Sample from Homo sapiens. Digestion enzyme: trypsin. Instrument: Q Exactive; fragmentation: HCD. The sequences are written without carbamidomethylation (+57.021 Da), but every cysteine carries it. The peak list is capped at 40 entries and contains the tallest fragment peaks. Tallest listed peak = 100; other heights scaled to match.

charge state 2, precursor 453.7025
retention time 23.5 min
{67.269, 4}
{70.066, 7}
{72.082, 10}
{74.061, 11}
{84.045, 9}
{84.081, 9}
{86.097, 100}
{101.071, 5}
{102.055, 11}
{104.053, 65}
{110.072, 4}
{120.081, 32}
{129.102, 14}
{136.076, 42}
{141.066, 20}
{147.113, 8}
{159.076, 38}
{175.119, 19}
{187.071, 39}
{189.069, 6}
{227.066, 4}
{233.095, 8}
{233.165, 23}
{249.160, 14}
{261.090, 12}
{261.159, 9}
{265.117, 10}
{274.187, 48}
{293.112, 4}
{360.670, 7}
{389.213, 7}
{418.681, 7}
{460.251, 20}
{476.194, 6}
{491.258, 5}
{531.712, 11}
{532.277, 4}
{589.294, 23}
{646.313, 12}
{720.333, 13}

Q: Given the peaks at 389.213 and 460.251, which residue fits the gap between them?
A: With a residue mass of 71.037, alanine (A) matches the gap of 71.038.

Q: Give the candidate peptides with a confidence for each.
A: GEMEADVR
Estimated confidence: high
Lower-ranked matches: -

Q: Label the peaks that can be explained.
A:
72.082  immonium V
84.045  immonium E-H2O
102.055  immonium E
104.053  immonium M
159.076  a2
175.119  y1
187.071  b2
233.095  int. EM-CO
261.090  int. EM
274.187  y2
360.670  y6^2+
389.213  y3
460.251  y4
589.294  y5
720.333  y6